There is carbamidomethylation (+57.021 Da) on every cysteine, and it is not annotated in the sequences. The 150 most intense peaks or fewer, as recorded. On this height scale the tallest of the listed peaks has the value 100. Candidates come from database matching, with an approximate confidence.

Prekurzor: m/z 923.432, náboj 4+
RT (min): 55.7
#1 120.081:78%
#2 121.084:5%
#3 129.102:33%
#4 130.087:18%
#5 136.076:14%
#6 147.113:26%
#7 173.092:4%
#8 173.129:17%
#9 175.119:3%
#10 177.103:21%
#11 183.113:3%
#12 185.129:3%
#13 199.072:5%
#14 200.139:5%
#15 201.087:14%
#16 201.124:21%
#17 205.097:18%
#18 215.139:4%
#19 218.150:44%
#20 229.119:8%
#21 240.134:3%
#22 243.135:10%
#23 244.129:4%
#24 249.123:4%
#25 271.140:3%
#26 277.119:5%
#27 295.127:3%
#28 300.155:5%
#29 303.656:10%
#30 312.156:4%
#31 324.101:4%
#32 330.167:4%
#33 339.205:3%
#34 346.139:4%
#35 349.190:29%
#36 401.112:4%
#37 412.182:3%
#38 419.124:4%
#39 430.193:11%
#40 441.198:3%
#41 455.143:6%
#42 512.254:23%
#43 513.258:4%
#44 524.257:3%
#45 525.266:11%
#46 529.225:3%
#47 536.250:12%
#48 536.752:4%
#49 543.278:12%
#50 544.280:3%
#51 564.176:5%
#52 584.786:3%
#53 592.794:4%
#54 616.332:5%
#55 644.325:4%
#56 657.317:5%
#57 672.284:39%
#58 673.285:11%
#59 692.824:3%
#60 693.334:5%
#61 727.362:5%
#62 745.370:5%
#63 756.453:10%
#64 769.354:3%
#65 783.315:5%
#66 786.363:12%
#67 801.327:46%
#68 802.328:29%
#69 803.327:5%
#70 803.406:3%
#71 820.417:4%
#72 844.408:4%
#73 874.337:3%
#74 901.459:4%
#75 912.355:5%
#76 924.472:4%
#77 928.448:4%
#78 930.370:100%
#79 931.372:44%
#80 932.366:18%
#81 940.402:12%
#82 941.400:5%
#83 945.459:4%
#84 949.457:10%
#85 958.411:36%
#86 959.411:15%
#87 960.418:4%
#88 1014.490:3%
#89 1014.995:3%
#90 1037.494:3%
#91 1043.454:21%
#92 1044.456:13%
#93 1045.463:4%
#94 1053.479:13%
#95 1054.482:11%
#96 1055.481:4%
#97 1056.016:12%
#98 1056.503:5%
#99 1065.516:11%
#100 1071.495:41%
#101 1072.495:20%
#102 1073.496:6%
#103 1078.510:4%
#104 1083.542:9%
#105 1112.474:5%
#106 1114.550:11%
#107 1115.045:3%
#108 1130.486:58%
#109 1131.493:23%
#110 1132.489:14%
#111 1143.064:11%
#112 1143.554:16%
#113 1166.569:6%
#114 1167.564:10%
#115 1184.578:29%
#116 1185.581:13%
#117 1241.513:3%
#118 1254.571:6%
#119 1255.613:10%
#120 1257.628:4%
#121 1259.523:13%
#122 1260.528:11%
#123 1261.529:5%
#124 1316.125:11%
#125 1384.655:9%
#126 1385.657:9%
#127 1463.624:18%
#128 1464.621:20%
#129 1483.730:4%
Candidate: EGDKINEGDLIAEVETDKATVGFESLEECYMAK
Confidence: high
Mods: only the fixed ones; Explained intensity: 85%; Bonds covered: 23 of 32; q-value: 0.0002; Source protein: Dihydrolipoyllysine-residue acetyltransferase component of pyruvate dehydrogenase complex, mitochondrial (DLAT, P10515); Location: 115-147; Species: Homo sapiens; Order not fixed by the main ion series: E1-K4, G8-D9, E15-A19, T20-V21
Ion assignments:
120.081 F immonium
121.084 F immonium iso1
129.102 y1-H2O
130.087 y1-NH3
136.076 Y immonium
147.113 y1
173.092 internal AT
177.103 internal GF-CO
185.129 internal IA
200.139 y2-H2O
201.087 internal AE
201.124 y2-NH3
205.097 internal GF
215.139 internal LE-CO
218.150 y2
229.119 internal DL
243.135 internal LE
244.129 internal DK
249.123 internal FE-CO
277.119 internal FE
300.155 internal AEV
312.156 internal VET-H2O
324.101 internal CY
330.167 internal VET
349.190 y3
401.112 internal EEC-H2O
412.182 b4-H2O
419.124 internal EEC
430.193 b4
455.143 internal CYM
512.254 y4
513.258 y4 iso1
525.266 b5-H2O
536.250 b10^2+
536.752 b10^2+ iso1
543.278 b5
544.280 b5 iso1
592.794 b11^2+
657.317 b6
672.284 y5
673.285 y5 iso1
783.315 y6-H2O
786.363 b7
801.327 y6
802.328 y6 iso1
803.327 y6 iso2
912.355 y7-H2O
930.370 y7
931.372 y7 iso1
940.402 b9-H2O
941.400 b9-H2O iso1
958.411 b9
959.411 b9 iso1
960.418 b9 iso2
1014.490 b19^2+
1014.995 b19^2+ iso1
1043.454 y8
1044.456 y8 iso1
1045.463 y8 iso2
1053.479 b10-H2O
1054.482 b10-H2O iso1
1055.481 b10-H2O iso2
1056.016 b20-H2O^2+
1056.503 b20-NH3^2+
1071.495 b10
1072.495 b10 iso1
1073.496 b10 iso2
1112.474 y9-H2O
1114.550 b21^2+
1115.045 b21^2+ iso1
1130.486 y9
1131.493 y9 iso1
1132.489 y9 iso2
1143.064 b22^2+
1166.569 b11-H2O
1184.578 b11
1185.581 b11 iso1
1241.513 y10-H2O
1255.613 b12
1259.523 y10
1260.528 y10 iso1
1261.529 y10 iso2
1316.125 b25-NH3^2+
1384.655 b13
1385.657 b13 iso1
1463.624 y12
1464.621 y12 iso1
1483.730 b14

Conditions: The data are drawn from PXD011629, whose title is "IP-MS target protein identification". Sample conditions: material: SDS-PAGE gel band of immunoprecipitate; treatment: immunoprecipitation with monoclonal antibody; extract: antibody pull-down, in-gel digest. Proteins were proteolysed with trypsin. Fragmentation was done with HCD.